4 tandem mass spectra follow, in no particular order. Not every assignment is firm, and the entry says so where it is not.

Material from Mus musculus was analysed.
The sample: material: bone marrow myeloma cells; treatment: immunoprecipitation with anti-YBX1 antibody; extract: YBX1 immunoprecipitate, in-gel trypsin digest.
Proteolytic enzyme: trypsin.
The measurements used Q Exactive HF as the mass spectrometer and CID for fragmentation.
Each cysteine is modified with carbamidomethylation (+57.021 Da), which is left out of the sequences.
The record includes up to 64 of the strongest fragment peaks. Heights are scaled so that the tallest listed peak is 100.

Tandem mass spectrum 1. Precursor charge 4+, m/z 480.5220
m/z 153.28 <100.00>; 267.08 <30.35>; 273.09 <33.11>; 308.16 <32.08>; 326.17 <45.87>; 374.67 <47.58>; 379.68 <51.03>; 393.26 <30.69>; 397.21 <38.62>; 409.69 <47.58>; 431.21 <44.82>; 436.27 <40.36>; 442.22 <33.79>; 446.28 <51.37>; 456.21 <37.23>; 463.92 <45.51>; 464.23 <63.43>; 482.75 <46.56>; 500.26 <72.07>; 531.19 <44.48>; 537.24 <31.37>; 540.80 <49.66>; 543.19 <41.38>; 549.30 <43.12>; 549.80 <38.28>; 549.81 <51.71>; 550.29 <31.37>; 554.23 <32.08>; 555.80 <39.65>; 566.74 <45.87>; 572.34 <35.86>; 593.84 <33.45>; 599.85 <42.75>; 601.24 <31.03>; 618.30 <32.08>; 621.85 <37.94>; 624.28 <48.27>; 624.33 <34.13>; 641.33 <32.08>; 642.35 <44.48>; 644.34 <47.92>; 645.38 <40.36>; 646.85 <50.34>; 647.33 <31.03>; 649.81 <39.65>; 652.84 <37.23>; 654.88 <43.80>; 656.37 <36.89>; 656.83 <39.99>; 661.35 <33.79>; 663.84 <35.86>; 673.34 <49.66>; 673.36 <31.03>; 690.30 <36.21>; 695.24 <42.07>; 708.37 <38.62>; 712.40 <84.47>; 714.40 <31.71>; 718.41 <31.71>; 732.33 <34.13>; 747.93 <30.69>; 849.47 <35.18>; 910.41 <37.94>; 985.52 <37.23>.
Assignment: [-17.0265]-QITVAINVLHEHGIVHR
Posterior probability: 0.90
Lower-ranked matches: -
Explained intensity: 16%
Fragment assignments: 718.41 = y6, 549.30 = y9++, 712.40 = y12++, 747.93 = y13++, 326.17 = b3, 540.80 = y9-NH3++, 646.85 = y11-H2O++, 647.33 = y11-NH3++, 308.16 = b3-H2O, 661.35 = b12-NH3++

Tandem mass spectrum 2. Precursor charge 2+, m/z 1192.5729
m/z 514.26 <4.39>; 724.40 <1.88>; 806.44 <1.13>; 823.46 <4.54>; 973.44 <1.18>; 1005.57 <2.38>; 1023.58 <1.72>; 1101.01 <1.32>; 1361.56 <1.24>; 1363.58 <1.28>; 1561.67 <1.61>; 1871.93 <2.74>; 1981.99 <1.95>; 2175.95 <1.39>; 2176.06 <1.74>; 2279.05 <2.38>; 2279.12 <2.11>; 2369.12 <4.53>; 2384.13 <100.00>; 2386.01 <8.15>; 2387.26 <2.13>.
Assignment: ALSNQPIVTVSADDQDDTANGPR
Posterior probability: 0.60
Lower-ranked matches: -
Fragment assignments: 973.44 = y9, 1361.56 = y13, 1561.67 = y15, 514.26 = b5, 724.40 = b7, 823.46 = b8, 1023.58 = b10, 806.44 = b8-NH3, 1005.57 = b10-H2O, 2384.13 = parent

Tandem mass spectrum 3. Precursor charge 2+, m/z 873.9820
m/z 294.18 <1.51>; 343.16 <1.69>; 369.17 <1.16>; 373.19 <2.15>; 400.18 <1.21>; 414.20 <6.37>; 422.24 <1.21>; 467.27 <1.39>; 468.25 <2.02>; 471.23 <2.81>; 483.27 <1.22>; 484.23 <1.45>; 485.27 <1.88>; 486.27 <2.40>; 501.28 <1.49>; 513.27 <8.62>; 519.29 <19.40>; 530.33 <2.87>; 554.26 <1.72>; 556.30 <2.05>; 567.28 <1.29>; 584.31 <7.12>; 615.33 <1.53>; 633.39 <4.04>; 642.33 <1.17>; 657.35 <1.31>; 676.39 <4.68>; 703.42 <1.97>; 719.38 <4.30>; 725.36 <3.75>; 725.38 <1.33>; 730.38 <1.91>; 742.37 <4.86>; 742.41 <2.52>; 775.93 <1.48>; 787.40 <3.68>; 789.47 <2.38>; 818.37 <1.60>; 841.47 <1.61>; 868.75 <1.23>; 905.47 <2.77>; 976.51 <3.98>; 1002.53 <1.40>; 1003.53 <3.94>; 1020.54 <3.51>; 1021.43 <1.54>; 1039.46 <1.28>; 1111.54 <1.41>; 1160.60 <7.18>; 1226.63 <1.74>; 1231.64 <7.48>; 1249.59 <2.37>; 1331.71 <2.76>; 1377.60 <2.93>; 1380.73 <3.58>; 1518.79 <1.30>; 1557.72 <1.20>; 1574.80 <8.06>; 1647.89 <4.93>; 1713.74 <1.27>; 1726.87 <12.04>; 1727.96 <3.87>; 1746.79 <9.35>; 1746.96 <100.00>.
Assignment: VPLGPGLHAYPDELIR
Posterior probability: 0.90
Lower-ranked matches: -
Explained intensity: 42%; Protein: Cullin-7 (Cul7, Q8VE73); Organism: Mus musculus
Fragment assignments: 530.33 = y4, 742.41 = y6, 905.47 = y7, 976.51 = y8, 1380.73 = y12, 719.38 = y13++, 1647.89 = y15, 730.38 = b14++, 725.38 = y6-NH3, 1746.96 = parent

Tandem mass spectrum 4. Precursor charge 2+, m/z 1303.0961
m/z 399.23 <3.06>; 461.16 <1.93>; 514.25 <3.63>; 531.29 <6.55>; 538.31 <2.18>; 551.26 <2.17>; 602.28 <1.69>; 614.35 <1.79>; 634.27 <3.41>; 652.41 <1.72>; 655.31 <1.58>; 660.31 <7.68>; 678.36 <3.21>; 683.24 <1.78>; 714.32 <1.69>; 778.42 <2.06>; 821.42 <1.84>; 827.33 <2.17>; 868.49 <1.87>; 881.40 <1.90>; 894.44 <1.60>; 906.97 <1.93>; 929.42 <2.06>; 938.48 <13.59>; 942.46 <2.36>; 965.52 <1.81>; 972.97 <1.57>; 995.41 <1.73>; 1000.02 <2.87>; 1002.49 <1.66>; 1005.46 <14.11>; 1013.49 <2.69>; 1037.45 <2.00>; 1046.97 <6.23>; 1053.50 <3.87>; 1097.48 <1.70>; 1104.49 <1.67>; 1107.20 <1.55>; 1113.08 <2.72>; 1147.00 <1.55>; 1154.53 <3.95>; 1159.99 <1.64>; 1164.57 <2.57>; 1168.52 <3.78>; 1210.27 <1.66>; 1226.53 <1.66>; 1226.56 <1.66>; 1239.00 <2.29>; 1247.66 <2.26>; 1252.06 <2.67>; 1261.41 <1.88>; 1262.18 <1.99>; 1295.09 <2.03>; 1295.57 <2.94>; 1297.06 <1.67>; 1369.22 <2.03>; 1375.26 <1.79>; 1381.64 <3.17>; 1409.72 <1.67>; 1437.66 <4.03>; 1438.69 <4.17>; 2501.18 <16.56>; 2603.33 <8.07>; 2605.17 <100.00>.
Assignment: DALVDFSEQYGPETDPYFIQDR
Posterior probability: 0.90
Lower-ranked matches: -
Explained intensity: 55%; Protein: Latent-transforming growth factor beta-binding protein 1 (Ltbp1, Q8CG19); Organism: Mus musculus
Fragment assignments: 531.29 = y4, 678.36 = y5, 938.48 = y7, 1053.50 = y8, 1154.53 = y9, 1437.66 = y12, 929.42 = y15++, 399.23 = b4, 514.25 = b5, 1005.46 = b9, 1168.52 = b10, 1037.45 = y17-H2O++, 2605.17 = parent